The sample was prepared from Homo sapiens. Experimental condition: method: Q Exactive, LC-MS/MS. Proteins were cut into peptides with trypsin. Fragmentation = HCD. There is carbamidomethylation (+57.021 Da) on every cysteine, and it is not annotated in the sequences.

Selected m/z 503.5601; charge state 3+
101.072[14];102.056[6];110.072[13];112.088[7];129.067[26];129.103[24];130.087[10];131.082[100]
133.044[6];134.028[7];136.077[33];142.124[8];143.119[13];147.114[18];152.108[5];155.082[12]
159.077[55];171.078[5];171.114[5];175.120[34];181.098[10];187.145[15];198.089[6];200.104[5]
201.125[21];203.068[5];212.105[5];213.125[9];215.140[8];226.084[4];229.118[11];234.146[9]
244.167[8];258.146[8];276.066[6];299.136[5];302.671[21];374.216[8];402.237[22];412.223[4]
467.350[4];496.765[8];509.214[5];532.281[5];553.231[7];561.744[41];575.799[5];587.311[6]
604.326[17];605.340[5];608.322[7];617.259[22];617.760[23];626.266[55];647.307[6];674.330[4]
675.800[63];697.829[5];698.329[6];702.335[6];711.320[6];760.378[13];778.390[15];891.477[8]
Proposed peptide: SAVENCQ(+0.98)DSWRR
Est. probability: 0.60
Close rivals: SAVEN(+0.98)CQDSWRR (0.35)
The site of the modification is ambiguous.
From protein: 6-phosphogluconate dehydrogenase, decarboxylating (PGD, P52209)
Position in protein: 397-408
Species: Homo sapiens
What each peak is for the first candidate: 131.08 [a(2)]; 675.80 [y(10)++]; 626.27 [y(9)++]; 159.08 [b(2)]; 561.74 [y(8)++]; 175.12 [y(1)]; 617.76 [y(9)-H2O++ 13C]; 617.26 [y(9)-H2O++]; 302.67 [y(4)++]; 201.13 [internal-VE-CO]; 143.12 [internal-AV-CO]; 229.12 [internal-VE]; 258.15 [b(3)]; 112.09 [immonium R-NH3]; 553.23 [y(8)-NH3++]; 102.06 [immonium E]; 133.04 [immonium C(cam)]; 702.34 [y(5)-NH3]; 587.31 [y(4)-NH3]; 711.32 [y(11)++]; 171.11 [internal-AV]; 203.07 [internal-DS]